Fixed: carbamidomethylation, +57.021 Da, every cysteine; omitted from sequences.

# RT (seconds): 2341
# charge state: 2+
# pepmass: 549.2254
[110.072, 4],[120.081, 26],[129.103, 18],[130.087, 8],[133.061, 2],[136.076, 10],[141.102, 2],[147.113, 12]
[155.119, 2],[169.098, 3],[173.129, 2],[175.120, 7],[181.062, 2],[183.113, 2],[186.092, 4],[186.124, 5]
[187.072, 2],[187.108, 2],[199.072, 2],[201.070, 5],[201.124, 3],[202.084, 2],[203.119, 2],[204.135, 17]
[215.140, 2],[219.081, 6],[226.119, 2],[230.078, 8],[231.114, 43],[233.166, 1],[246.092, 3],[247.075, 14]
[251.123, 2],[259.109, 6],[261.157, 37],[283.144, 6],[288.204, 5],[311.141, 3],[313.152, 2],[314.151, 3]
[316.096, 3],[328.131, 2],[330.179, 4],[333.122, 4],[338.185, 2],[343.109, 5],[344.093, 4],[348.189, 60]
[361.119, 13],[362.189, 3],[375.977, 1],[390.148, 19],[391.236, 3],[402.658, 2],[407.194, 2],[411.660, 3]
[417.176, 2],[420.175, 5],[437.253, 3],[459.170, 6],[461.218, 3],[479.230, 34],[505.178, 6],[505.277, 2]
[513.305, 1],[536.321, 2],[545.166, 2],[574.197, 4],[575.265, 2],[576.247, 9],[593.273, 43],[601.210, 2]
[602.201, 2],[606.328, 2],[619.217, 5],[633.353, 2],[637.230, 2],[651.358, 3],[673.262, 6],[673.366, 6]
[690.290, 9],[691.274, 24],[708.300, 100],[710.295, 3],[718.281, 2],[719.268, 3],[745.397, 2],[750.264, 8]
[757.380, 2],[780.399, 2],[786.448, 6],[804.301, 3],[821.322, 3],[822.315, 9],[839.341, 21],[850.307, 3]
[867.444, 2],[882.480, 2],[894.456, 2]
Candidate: (pyro)-QFMDNMSGGK [secure, 99%]
Modified residues: cyclisation to pyroglutamate on the N-terminus | Chemical formula: C45H68N12O16S2 | Monoisotopic mass: 1096.4318 Da | Error: +4.1 ppm | Backbone bonds with an ion: 8 of 9 | Source protein: Mediator of RNA polymerase II transcription subunit 13 (MED13, Q9UHV7) | Position in protein: 1241-1250
Fragment ions: 120.081 (imm. F), 129.103 (y1-H2O), 130.087 (y1-NH3), 147.113 (y1), 186.124 (y2-H2O), 187.108 (y2-NH3), 201.070 (MS-H2O internal), 202.084 (SGG internal), 204.135 (y2), 219.081 (MS internal), 230.078 (DN internal), 231.114 (a2), 246.092 (NM internal), 247.075 (MD internal), 259.109 (b2), 261.157 (y3), 330.179 (y4-H2O), 333.122 (NMS internal), 348.189 (y4), 361.119 (MDN internal), 390.148 (b3), 411.660 (y8-NH3^2), 420.175 (y8^2), 461.218 (y5-H2O), 479.230 (y5), 505.178 (b4), 575.265 (y6-H2O), 576.247 (y6-NH3), 593.273 (y6), 601.210 (b5-H2O), 619.217 (b5), 690.290 (y7-H2O), 691.274 (y7-NH3), 708.300 (y7), 750.264 (b6), 822.315 (y8-NH3), 839.341 (y8)

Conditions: The sample was taken from Homo sapiens. The proteins had been digested by trypsin. The peptide ions were fragmented by HCD.